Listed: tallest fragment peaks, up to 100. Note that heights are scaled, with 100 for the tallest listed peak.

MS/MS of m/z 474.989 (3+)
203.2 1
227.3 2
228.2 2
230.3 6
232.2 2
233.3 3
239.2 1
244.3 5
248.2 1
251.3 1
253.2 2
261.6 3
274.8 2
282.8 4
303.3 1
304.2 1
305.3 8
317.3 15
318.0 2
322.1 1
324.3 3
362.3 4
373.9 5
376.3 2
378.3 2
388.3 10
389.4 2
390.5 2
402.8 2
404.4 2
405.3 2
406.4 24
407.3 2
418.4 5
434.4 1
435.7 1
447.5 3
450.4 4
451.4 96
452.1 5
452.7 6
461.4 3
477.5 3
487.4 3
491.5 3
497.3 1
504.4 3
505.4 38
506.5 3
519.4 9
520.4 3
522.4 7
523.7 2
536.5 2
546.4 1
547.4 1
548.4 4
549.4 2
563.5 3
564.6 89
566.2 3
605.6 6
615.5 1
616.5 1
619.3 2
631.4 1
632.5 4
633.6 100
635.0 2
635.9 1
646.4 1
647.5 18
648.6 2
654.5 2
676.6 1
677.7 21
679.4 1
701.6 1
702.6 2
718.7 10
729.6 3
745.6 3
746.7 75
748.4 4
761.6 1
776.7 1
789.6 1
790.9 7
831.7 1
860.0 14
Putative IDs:
  (+304.21)-SLQILLK(+304.21), doubtful
  (+304.21)-TLQVLIK(+304.21), doubtful
  (+304.21)-TIQVILK(+304.21), doubtful
Measured neutral mass: 1421.945 Da
Ion assignments (best match): y1 (451.4); b2 (505.4); b2 iso1 (506.5); y2 (564.6); a3 (605.6); b3 (633.6); y3 (677.7); b4 (746.7)

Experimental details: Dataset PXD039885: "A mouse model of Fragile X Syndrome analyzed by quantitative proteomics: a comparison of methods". The sample comes from Mus musculus. Cryopulverized cerebellum lysed by sonication, DTT/CAA, SP3 cleanup and on-bead Trypsin/LysC digestion; TMTpro labeling and high pH reverse phase fractionation; EASY-nLC 1200, 50 cm EASY-Spray column, Orbitrap Eclipse with MS2, SPS-MS3 or RTS-MS3 acquisition. Recorded for this sample: material: cerebellum; tmt mix: wild type and Fmr1 knockout. The protein sample was treated with trypsin for digestion. Fragmentation was carried out by HCD, with Orbitrap Eclipse as the instrument. Low-resolution MS/MS; allow 0.5 m/z on fragment masses.